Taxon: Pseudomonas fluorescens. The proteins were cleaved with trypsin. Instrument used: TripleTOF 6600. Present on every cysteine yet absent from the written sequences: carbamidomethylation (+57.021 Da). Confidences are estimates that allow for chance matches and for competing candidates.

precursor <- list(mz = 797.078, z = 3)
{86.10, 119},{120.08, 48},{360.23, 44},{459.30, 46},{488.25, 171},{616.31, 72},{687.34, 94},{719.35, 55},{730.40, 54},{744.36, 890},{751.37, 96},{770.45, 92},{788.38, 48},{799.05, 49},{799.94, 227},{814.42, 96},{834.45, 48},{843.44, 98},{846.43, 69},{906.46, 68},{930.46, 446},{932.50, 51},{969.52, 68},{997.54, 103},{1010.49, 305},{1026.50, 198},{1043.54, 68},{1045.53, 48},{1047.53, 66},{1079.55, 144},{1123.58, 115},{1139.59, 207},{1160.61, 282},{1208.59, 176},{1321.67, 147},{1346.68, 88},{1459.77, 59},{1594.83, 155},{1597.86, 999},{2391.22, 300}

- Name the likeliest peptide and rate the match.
  LSVNQERVAYWLSVGAQPSER [99%]

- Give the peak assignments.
  488.25 -> y4, 616.31 -> y5, 687.34 -> y6, 744.36 -> y7, 843.44 -> y8, 930.46 -> y9, 1043.54 -> y10, 1045.53 -> y18^2, 997.54 -> b9, 1160.61 -> b10, 1346.68 -> b11, 1459.77 -> b12, 730.40 -> b12^2, 1026.50 -> y10-NH3, 86.10 -> imm(L/I)

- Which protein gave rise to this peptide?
  Small ribosomal subunit protein bS16 (rpsP, Q3KHJ4), residues 50 to 70.

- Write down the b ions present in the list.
  b9, b10, b11 and b12.

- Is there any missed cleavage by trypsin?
  Number missed: 1, directly after R7.

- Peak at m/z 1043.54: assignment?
  m/z 1043.54 = y10; the last 10 residues (LSVGAQPSER), charge 1+.